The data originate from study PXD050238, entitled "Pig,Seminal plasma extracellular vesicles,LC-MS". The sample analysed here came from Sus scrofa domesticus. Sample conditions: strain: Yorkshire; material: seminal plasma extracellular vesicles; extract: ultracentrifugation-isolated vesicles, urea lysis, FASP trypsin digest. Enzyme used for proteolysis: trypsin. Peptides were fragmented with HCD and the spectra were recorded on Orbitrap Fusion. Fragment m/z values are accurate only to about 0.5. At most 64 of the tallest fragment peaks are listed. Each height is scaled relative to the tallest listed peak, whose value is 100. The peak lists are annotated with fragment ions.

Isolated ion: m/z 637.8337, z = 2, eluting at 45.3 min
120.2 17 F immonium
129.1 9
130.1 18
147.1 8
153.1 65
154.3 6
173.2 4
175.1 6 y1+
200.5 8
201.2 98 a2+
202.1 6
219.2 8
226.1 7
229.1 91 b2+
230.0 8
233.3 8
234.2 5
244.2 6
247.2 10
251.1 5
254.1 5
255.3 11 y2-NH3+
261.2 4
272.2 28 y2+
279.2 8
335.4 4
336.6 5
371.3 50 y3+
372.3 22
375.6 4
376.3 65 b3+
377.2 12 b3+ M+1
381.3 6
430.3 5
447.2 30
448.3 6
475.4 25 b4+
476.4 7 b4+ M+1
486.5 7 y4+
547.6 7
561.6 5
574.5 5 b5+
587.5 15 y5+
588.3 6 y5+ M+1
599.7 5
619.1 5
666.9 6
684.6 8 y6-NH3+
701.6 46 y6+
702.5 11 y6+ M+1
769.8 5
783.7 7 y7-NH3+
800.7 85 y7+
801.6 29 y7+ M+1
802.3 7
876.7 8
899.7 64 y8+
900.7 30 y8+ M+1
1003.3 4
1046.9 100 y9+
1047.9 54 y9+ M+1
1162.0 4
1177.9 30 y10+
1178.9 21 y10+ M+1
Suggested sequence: PMFVVNTN(deam)VPR
Probability correct: 0.95
Also possible: none in contention
Modified residues: deamidation on N8; Elemental formula: C57H91N15O16S; Precursor mass error: +3.1 ppm; Intensity explained: 73%; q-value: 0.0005; Observed mass: 1273.653 Da